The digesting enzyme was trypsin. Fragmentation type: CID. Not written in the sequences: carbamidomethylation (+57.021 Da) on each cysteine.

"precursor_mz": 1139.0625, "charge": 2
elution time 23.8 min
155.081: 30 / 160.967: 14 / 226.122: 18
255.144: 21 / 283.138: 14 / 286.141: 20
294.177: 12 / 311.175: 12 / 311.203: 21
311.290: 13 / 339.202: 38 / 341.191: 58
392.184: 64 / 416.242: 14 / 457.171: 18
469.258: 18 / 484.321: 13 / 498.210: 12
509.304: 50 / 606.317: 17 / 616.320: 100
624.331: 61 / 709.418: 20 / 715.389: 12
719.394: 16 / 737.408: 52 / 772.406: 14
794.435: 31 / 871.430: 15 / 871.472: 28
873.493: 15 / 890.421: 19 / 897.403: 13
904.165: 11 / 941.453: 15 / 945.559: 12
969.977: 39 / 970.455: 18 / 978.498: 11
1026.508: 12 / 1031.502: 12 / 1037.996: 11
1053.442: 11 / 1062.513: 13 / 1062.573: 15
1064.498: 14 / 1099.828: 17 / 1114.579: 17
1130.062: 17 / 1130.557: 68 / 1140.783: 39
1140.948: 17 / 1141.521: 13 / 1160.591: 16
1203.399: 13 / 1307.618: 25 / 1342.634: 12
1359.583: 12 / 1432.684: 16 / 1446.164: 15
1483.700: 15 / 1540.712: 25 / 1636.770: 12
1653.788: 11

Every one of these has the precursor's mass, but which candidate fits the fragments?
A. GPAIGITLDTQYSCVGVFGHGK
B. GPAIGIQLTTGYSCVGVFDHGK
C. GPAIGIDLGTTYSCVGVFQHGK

C, peptide GPAIGIDLGTTYSCVGVFQHGK.

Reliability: very high, 99%
Ions assigned: 155.08 [b2], 226.12 [b3], 339.20 [b4], 341.19 [y3], 469.26 [y4], 509.30 [b6], 606.32 [b7-H2O], 616.32 [y5], 624.33 [b7], 709.42 [a8], 715.39 [y6], 719.39 [b8-H2O], 737.41 [b8], 772.41 [y7], 794.44 [b9], 871.47 [y8], 941.45 [y17(2+)], 969.98 [y18(2+)], 1026.51 [y19(2+)], 1031.50 [y9], 1130.06 [precursor-H2O(2+)], 1130.56 [precursor-NH3(2+)], 1483.70 [y13], 1540.71 [y14], 1636.77 [y15-NH3], 1653.79 [y15]